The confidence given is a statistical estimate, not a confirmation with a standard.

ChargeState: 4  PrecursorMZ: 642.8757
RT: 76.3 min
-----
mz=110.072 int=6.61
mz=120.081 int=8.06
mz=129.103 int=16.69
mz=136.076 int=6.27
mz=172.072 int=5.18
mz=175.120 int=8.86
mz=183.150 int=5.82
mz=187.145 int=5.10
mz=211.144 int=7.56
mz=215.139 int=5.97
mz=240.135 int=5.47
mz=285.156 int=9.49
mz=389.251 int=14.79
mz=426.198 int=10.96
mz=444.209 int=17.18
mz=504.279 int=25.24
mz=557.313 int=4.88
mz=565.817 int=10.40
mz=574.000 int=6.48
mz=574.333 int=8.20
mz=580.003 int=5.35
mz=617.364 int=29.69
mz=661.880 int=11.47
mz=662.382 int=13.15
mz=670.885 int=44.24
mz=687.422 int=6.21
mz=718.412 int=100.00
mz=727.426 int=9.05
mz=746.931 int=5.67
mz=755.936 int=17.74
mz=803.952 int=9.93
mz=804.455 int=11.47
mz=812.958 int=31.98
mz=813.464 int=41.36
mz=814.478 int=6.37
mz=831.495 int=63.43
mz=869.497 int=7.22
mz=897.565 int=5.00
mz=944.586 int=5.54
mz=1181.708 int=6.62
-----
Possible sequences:
- EGKEPPGPKPLPLLGNLLTLDLTR	0.99
Modifications: none
Formula: C117H198N30O34
Precursor error: +2.0 ppm
Matched intensity: 87%
Backbone bonds with an ion: 12 of 23
Order not fixed by the main ion series: E1-E4, P5-L11, P12-L13, L22-T23
Identified fragments:
- 718.412: y6
- 831.495: y7
- 670.885: b13^2+
- 813.464: b16^2+ isotope
- 812.958: b16^2+
- 617.364: y5
- 504.279: y4
- 755.936: b15^2+
- 444.209: b4
- 389.251: y3
- 662.382: b13-H2O^2+ isotope
- 661.880: b13-H2O^2+
- 804.455: b16-H2O^2+ isotope
- 426.198: b4-H2O
- 565.817: b11^2+
- 803.952: b16-H2O^2+
- 285.156: int. LGN
- 727.426: b14^2+
- 175.120: y1
- 574.333: int. PPGPKP
- 211.144: int. PL
- 869.497: b17^2+
- 215.139: int. LT
- 183.150: int. PL-CO
- 746.931: b15-H2O^2+
- 944.586: y8
- 580.003: b17^3+
- 172.072: int. GN
- 187.145: int. LT-CO

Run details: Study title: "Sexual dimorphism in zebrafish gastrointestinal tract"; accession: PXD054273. Sample from Danio rerio. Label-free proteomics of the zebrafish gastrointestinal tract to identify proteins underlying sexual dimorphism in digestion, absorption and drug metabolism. Enzyme used for proteolysis: trypsin. Instrument and fragmentation method: Q Exactive HF, HCD.